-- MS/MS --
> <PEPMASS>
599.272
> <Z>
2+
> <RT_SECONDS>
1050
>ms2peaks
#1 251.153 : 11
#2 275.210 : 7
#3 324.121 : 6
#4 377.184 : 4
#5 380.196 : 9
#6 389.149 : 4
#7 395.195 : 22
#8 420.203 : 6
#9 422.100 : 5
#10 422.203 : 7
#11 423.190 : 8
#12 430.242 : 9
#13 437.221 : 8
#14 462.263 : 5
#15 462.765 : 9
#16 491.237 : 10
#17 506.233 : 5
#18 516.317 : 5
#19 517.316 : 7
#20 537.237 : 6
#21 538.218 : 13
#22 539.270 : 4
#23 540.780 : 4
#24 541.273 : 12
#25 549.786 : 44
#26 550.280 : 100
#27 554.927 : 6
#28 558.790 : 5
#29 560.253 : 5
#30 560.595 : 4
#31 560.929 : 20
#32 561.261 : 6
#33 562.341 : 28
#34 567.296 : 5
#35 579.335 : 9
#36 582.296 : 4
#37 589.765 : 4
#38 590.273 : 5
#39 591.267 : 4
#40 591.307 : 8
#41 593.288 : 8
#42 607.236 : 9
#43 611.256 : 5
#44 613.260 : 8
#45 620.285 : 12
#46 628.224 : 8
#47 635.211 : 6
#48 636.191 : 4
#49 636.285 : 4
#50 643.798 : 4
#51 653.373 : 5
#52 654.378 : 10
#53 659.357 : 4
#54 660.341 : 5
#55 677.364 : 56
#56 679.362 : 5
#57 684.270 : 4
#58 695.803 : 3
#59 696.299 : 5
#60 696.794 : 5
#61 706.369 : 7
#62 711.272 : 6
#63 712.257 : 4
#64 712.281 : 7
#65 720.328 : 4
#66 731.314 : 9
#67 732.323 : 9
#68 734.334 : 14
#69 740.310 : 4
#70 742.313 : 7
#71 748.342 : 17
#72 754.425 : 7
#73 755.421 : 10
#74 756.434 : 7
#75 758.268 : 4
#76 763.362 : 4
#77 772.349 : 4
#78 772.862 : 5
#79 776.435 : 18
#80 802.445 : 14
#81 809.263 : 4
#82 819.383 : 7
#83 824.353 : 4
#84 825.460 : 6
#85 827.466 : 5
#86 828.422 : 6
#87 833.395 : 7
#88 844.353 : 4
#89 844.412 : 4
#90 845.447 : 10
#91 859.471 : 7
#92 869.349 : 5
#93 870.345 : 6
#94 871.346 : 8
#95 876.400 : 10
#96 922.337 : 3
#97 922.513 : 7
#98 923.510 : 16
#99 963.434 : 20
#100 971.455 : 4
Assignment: SFSGAQEAC(+71.04)AR 90%
Modifications: propionamide on C9
Elemental formula: C48H76N16O18S
Calculated monoisotopic mass: 1196.5244 Da
Intensity explained: 11%
Cleavages seen: 7 of 10
Protein's organism: Homo sapiens
Observed mass: 1196.529 Da
Specificity: one end was not made by the enzyme
Order not fixed by the main ion series: S1-F2, C9-R11
Marked peaks:
ion	m/z
y3 +C(+71.04)AR	420.20
y4 +A	491.24
y5 +E	620.29
y6 +Q	748.34
y7 +A	819.38
y8 +G	876.40
y9 +S	963.43
y6-NH3	731.31
b6-H2O	560.25

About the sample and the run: Taxon: Homo sapiens. Recorded for this sample: material: cerebral cortex; clinical group: chronic traumatic encephalopathy; extract: sarkosyl-insoluble fraction. Digestion of the proteins employed trypsin. Measurements were performed with timsTOF Pro as the instrument.